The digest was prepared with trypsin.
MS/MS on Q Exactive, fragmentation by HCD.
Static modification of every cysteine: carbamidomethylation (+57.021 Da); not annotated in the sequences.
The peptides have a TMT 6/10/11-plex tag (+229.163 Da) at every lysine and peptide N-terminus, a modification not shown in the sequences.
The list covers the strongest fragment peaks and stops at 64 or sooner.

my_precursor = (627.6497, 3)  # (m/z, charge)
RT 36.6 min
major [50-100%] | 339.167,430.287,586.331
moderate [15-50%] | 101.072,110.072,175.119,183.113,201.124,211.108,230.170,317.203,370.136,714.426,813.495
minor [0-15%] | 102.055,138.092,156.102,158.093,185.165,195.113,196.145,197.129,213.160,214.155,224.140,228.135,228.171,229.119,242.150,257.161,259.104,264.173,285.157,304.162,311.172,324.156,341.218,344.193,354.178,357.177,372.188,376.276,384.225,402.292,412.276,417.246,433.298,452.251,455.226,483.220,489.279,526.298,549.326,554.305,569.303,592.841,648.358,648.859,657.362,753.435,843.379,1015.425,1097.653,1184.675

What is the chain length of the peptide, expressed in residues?
A total of 14 residues.

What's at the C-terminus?
R = arginine.

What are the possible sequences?
SIPPELGDCEHLER
Reliability: 99%

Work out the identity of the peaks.
immonium E = 102.055 | immonium H = 110.072 | y1-NH3 = 158.093 | y1 = 175.119 | whole tag = 230.170 | y2 = 304.162 | b1 = 317.203 | internal PPE = 324.156 | a2 = 402.292 | b2-H2O = 412.276 | y3 = 417.246 | b2 = 430.287 | y4 = 554.305 | b5 = 753.435 | y6 = 843.379 | y8 = 1015.425